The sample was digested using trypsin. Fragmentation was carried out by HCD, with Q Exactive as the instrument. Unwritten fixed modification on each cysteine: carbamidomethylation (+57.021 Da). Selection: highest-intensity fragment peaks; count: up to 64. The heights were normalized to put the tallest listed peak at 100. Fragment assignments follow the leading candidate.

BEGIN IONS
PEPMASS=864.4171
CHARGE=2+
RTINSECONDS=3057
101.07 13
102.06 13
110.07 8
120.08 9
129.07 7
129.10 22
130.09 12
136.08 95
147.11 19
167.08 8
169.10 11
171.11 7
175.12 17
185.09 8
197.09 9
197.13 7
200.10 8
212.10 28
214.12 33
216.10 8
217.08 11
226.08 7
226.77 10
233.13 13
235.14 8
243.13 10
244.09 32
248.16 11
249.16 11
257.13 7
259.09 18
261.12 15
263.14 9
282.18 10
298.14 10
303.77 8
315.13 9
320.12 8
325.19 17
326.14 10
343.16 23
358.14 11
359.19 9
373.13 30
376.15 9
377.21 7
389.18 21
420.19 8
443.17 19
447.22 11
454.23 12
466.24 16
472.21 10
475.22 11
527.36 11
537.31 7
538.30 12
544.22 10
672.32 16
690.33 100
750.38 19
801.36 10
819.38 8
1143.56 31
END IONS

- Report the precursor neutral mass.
  Neutral mass: 1726.820 Da; formula: (m/z − 1.00728) × 2.

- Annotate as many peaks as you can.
  m/z 147.11: y(1)
m/z 248.16: y(2)
m/z 377.21: y(3)
m/z 690.33: y(6)
m/z 819.38: y(7)
m/z 1143.56: y(10)
m/z 214.12: b(2)
m/z 343.16: b(3)
m/z 472.21: b(4)
m/z 129.10: y(1)-H2O
m/z 130.09: y(1)-NH3
m/z 359.19: y(3)-H2O
m/z 672.32: y(6)-H2O
m/z 801.36: y(7)-H2O
m/z 197.09: b(2)-NH3
m/z 326.14: b(3)-NH3
m/z 325.19: int(LPN)
m/z 373.13: int(NEE)
m/z 544.22: int(PSEET)
m/z 102.06: imm. E

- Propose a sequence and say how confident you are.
    VNEELPNLEPSEETK (0.99)